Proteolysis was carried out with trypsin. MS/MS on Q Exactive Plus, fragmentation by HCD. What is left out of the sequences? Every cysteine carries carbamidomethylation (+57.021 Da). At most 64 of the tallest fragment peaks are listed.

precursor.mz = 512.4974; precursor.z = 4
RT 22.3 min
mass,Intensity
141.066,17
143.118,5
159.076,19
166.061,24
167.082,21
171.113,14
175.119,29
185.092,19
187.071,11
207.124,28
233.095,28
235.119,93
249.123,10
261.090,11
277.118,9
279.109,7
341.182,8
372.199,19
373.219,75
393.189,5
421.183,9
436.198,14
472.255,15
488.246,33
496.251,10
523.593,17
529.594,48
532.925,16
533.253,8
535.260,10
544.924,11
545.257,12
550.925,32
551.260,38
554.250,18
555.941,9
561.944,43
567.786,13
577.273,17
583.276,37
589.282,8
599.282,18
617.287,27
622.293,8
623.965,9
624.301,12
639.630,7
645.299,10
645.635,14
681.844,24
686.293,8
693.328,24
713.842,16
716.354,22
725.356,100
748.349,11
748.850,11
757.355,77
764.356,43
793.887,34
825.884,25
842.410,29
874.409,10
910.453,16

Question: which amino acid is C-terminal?
The residue is arginine (R).

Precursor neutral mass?
2045.960 Da, obtained as 4 × (m/z − 1.00728).

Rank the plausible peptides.
LGEPHSIDRLGDASYNM[Oxidation]R - firm

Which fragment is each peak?
- 143.118: a2
- 171.113: b2
- 175.119: y1
- 372.199: y3-CH4SO
- 421.183: int. GEPH
- 436.198: y3
- 472.255: int. SIDR
- 535.260: y4-CH4SO
- 550.925: y14+++
- 551.260: y14+++ iso1
- 583.276: y15+++
- 622.293: y5-CH4SO
- 645.299: y17+++
- 645.635: y17+++ iso1
- 681.844: y12-CH4SO++
- 686.293: y5
- 693.328: y6-CH4SO
- 713.842: y12++
- 716.354: b14-NH3++
- 725.356: y13-CH4SO++
- 748.349: y13-H2O++
- 748.850: y13-NH3++
- 757.355: y13++
- 793.887: y14-CH4SO++
- 825.884: y14++
- 842.410: y15-CH4SO++
- 874.409: y15++

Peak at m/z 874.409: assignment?
That peak, m/z 874.409, is y15++: the last 15 residues (PHSIDRLGDASYNMR), charge 2+.

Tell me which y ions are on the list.
y1, y3, y5, y12, y13, y14, y15 and y17.

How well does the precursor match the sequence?
The error is +0.8 ppm, given a calculated m/z of 512.4970.

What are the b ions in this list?
b2.